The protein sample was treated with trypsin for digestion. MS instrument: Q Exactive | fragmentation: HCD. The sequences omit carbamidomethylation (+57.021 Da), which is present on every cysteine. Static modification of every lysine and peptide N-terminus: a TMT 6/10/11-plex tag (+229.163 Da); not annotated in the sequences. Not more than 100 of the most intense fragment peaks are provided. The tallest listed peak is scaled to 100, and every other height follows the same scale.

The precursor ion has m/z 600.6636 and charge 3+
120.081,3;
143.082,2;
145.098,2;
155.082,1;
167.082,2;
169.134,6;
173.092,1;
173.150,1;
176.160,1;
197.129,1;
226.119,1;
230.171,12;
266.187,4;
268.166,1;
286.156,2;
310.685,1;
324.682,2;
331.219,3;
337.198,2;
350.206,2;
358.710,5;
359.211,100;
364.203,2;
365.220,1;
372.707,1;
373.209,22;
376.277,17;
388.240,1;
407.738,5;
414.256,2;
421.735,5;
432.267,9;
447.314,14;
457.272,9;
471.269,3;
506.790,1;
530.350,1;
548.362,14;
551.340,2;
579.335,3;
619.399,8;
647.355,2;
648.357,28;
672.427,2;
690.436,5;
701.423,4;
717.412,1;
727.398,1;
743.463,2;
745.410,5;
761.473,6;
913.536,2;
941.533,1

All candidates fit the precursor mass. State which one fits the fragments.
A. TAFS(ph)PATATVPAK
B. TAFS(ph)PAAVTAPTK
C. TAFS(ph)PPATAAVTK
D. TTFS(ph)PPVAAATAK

Choose D, TTFS(ph)PPVAAATAK. How many b and y ions does each candidate match? 3 for A, 2 for B, 2 for C and 9 for D.

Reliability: firm
Ion assignments: imm(F) 120.081, tag ion 230.171, int. PVA 268.166, b1+ 331.219, int. PPVA 365.220, y1+ 376.277, b2-H2O+ 414.256, b2+ 432.267, y2+ 447.314, y3-H2O+ 530.350, y3+ 548.362, a3+ 551.340, b3+ 579.335, y4+ 619.399, b4-H3PO4+ 648.357, y5-H2O+ 672.427, y5+ 690.436, y6-H2O+ 743.463, b5-H3PO4+ 745.410, y6+ 761.473, b7-H3PO4+ 941.533